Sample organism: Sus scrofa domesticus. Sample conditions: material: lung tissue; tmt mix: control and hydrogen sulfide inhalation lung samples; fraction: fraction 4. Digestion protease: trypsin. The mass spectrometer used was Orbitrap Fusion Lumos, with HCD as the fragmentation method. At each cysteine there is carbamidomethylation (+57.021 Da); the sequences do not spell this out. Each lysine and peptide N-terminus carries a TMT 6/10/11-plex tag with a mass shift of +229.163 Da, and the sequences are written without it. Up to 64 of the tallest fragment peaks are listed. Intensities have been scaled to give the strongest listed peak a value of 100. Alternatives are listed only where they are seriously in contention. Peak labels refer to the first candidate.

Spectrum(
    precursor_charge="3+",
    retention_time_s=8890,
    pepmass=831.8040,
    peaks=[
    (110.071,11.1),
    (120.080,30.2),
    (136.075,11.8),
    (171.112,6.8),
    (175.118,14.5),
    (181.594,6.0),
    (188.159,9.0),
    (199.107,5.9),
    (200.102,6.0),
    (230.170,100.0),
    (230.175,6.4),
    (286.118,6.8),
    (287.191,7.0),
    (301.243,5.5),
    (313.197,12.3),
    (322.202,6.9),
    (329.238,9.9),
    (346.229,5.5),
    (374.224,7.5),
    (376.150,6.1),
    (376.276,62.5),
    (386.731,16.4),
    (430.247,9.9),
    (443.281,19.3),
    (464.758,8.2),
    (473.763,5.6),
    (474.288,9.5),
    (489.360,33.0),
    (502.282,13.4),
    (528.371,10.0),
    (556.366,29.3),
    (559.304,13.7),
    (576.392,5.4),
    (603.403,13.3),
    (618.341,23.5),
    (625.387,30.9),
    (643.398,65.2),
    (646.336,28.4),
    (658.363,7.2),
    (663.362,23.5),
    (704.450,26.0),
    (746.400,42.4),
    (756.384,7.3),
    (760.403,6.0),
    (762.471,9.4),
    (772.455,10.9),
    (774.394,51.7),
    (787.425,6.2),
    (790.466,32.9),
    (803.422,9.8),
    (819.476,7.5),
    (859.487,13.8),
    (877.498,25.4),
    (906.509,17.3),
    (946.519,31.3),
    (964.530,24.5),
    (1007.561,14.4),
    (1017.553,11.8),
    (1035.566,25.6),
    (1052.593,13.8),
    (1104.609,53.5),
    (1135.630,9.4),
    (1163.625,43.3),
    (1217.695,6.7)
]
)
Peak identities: 120.08 -> imm F | 171.11 -> internal-PT-CO | 199.11 -> internal-PT | 200.10 -> internal-AQ | 230.17 -> cleaved tag | 301.24 -> a1 | 329.24 -> b1 | 376.28 -> y1 | 443.28 -> b2 | 489.36 -> y2 | 528.37 -> a3 | 556.37 -> b3 | 603.40 -> y3 | 625.39 -> b4-H2O | 643.40 -> b4 | 704.45 -> y4 | 762.47 -> a5 | 772.46 -> b5-H2O | 790.47 -> b5 | 819.48 -> y5 | 859.49 -> b6-H2O | 877.50 -> b6 | 906.51 -> y6 | 946.52 -> b7-H2O | 964.53 -> b7 | 1007.56 -> y7 | 1017.55 -> b8-H2O | 1035.57 -> b8 | 1104.61 -> y8 | 1135.63 -> a9 | 1163.63 -> b9 | 1217.70 -> y9
Peptide matches: {"VNLSFSSAQILPTSDTNLK": "99%"}
PTMs: only the fixed ones
Chemical formula: C105[13C]8H187N25[15N]2O35
Calculated mass: 2492.3892 Da
Bonds covered: 18 of 18
Precursor neutral mass: 2492.390 Da